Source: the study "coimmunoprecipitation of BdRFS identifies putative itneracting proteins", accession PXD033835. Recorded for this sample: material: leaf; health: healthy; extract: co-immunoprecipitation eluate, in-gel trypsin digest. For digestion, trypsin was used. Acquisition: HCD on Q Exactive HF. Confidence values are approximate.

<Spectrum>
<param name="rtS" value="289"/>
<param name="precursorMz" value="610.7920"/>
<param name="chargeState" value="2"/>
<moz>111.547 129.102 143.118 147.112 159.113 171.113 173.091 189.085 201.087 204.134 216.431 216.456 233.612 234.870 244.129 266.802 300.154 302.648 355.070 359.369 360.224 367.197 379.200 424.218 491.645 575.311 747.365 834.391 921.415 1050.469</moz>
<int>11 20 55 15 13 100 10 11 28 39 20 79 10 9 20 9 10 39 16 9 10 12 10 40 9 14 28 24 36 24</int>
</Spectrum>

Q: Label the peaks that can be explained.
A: 171.113 is b2+; 143.118 is a2+; 921.415 is y10+; 201.087 is internal AE; 747.365 is y8+; 1050.469 is y11+; 834.391 is y9+; 129.102 is y1-H2O+; 147.112 is y1+; 575.311 is y6+; 360.224 is y3+; 173.091 is internal AE-CO; 300.154 is b3+

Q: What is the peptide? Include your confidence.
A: VAESSGDSGANVK, almost certain, 99%